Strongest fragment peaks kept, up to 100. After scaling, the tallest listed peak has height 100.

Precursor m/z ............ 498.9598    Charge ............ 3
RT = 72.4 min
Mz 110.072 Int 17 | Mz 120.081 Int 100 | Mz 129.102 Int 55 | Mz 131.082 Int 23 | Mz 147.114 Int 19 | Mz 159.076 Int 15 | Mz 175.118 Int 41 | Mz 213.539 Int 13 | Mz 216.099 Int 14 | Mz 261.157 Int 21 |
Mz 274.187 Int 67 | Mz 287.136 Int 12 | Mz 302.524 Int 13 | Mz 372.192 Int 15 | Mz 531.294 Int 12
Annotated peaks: 147.114 y1 | 261.157 y2 | 131.082 y2 2+ | 159.076 b2 | 216.099 b3 | 287.136 b4 | 129.102 y1-H2O
Best match: SAGAVAIGPVLQGLNK 0.90
Mods: none | Chemical formula: C66H115N19O20 | Mass error: +0.7 ppm | Intensity explained: 36% | Bonds covered: 5 of 15 | Neutral mass: 1493.858 Da | Stretches of unproven order: S1-A2, V5-L14

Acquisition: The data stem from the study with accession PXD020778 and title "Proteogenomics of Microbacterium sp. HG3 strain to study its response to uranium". Species sampled: Microbacterium sp. The sample: strain: HG3. Digestion enzyme: trypsin. Analysis was carried out on Q Exactive HF.